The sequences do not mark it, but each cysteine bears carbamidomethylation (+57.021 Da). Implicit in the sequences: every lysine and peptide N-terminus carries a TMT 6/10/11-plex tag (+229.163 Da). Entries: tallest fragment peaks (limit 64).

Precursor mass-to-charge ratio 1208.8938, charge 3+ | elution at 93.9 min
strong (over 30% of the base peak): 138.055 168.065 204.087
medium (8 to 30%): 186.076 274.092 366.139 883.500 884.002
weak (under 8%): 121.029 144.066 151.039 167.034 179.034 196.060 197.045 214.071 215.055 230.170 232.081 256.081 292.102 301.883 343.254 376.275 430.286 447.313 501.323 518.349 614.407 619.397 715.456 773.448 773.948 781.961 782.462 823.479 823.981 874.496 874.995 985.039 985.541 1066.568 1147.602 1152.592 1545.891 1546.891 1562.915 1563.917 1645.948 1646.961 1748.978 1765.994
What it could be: {"LSAITNDTAAK, glycosylated (about 2061 Da of glycan, composition uncertain), taking the precursor as the M+1 isotope peak": 0.90}
Neutral mass: 3623.660 Da
Peak assignments: y1 376.275 | y2 447.313 | y3 518.349 | y4 619.397 | b1 343.254 | b2 430.286 | b3 501.323 | b4 614.407 | b5 715.456 | HexNAc fragment oxonium 138.055 | HexNAc fragment oxonium 144.066 | HexNAc-2H2O oxonium 168.065 | HexNAc-H2O oxonium 186.076 | HexNAc oxonium 204.087 | HexHexNAc oxonium 366.139 | Y0++ 781.961 | Y1++ 883.500 | Y2++ 985.039 | Y0 1562.915 | Y1 1765.994 | tag ion 230.170 | Y0++ isotope 782.462 | Y1++ isotope 884.002 | Y2++ isotope 985.541 | Y0 isotope 1563.917

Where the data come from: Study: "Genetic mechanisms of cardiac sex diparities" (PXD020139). The biological source of the sample is Mus musculus. Recorded for this sample: material: heart; mixed conditions: sexes and strains or genotypes in one TMT set; fraction: 3. Proteins were digested with trypsin. Fragmentation by HCD; spectra measured on Q Exactive HF.